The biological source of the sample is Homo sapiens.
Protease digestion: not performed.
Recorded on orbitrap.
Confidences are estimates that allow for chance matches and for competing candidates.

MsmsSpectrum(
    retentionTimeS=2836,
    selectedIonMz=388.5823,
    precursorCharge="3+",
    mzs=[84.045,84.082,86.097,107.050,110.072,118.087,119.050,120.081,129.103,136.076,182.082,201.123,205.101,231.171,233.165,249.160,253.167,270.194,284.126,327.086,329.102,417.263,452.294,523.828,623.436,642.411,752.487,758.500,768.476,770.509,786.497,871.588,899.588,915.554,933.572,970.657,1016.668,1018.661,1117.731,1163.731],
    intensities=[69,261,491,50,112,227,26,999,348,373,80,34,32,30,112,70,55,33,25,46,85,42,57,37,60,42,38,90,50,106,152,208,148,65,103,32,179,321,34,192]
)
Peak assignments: 84.08 K-NH3 immonium, 86.10 L/I immonium, 118.09 y1, 120.08 F immonium, 136.08 Y immonium, 231.17 y2, 233.17 a2, 270.19 int. IR, 417.26 b3, 452.29 y7^2+, 523.83 b8^2+, 642.41 b5, 770.51 b6, 915.55 b7-H2O, 933.57 b7, 1016.67 y8, 1163.73 precursor
Possible identities:
  FIRPKKYIV: 99%
Mods: none; Bonds covered: 7 of 8; Protein match: Protein Jade-1 (JADE1, Q6IE81); Protein positions: 109-117; Observed mass: 1162.725 Da; Stretches of unproven order: P4-K5